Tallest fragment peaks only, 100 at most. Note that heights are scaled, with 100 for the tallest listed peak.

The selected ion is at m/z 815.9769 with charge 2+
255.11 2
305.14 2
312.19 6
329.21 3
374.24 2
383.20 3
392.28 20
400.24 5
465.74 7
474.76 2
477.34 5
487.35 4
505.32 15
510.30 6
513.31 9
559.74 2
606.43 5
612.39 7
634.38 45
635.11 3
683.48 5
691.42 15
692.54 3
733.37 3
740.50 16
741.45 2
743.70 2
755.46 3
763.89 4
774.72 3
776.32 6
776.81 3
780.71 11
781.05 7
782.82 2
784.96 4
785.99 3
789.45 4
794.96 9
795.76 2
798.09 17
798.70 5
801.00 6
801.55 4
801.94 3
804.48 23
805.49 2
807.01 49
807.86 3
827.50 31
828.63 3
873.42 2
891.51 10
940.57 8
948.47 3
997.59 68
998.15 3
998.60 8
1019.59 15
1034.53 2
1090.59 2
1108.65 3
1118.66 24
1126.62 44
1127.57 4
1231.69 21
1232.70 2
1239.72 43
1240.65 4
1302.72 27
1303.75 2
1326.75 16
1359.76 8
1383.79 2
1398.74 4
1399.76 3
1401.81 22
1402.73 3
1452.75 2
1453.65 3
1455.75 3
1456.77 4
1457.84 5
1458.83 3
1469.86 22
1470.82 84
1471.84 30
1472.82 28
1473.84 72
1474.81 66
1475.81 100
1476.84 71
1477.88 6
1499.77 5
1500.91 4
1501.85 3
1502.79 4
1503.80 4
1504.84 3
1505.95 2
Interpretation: [+304.2071]-SLEGLSGAVLAGPR
Match probability: 99%
Calculated monoisotopic mass: 1629.9375 Da
Error: +1.1 ppm
Intensity explained: 44%
Cleavages seen: 13 of 13
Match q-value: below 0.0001
Protein: L-allo-threonine aldolase (KY5_4475c, A0A291QDF4)
Species: Streptomyces formicae
Measured neutral mass: 1629.939 Da
Residues the ladder does not order: none
Annotation: y11 (997.59), precursor-H2O(2+) (807.01), b3 (634.38), y12 (1126.62), y13 (1239.72), y9 (827.50), b11 (1302.72), b9 (1118.66), b5 (804.48), b10 (1231.69), b1 (392.28), y8 (740.50), b2 (505.32), b8 (1019.59), b4 (691.42), b6 (891.51), y5 (513.31), y10 (940.57), b12 (1359.76), y6 (612.39), y3-NH3 (312.19), a3 (606.43), a2 (477.34), y7 (683.48), y4 (400.24), y13 M+1 (1240.65), b2-H2O (487.35), y12 M+1 (1127.57), b13 (1456.77), y3 (329.21), b7 (948.47), y12-H2O (1108.65), y4-NH3 (383.20), y9 M+1 (828.63), b4 M+1 (692.54), y8 M+1 (741.45), b11 M+1 (1303.75), y2-NH3 (255.11), b10 M+1 (1232.70), b5 M+1 (805.49), b6-H2O (873.42)

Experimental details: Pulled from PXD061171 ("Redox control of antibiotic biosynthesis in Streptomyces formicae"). Sample organism: Streptomyces formicae. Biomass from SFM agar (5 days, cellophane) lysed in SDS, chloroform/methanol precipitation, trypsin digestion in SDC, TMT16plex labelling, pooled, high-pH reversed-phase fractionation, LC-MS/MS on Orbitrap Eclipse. The sample: material: whole-cell biomass; medium: SFM agar; time: 5 days growth. The proteins had been digested by trypsin. Spectra were recorded on Orbitrap Eclipse using CID fragmentation. Fragment m/z values are accurate only to about 0.5.